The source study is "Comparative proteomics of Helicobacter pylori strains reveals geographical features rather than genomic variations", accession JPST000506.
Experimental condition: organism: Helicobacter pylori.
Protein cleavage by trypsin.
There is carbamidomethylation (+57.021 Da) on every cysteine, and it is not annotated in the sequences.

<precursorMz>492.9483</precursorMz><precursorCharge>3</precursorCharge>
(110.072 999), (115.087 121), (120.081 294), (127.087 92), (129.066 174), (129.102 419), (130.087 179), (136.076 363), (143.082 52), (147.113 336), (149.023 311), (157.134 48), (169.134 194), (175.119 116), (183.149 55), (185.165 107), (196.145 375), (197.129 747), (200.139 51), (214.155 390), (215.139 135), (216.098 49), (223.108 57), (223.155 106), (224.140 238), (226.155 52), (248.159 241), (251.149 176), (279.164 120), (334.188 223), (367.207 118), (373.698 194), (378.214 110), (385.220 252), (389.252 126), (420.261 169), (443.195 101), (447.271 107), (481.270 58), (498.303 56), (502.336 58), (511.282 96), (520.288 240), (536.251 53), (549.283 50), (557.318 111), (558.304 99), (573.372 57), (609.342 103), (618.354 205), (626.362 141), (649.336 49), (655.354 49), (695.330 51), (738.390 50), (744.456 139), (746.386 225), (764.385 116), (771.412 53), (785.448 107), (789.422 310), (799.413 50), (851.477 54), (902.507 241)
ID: QLPVHLYQIHTK
Confidence in the match: 0.99
Mods: none
Theoretical neutral mass: 1475.8249 Da
Species: Helicobacter pylori
Annotation: 110.072 [H immonium], 197.129 [int. PV], 129.102 [y1-H2O+], 214.155 [a2+], 136.076 [Y immonium], 147.113 [y1+], 789.422 [y6+], 385.220 [y3+], 248.159 [y2+], 902.507 [y7+], 520.288 [y8++], 224.140 [b2-H2O+], 334.188 [int. PVH], 618.354 [y10++], 169.134 [int. PV-CO], 130.087 [y1-NH3+], 251.149 [int. HL], 420.261 [b4-H2O+], 626.362 [y5+], 279.164 [b5-H2O++], 367.207 [y3-H2O+], 557.318 [b5-H2O+], 447.271 [int. LPVH], 223.155 [int. HL-CO], 609.342 [y5-NH3+], 558.304 [b5-NH3+], 511.282 [y8-H2O++], 498.303 [y4+], 851.477 [b7+], 771.412 [y6-H2O+], 738.390 [int. PVHLYQ]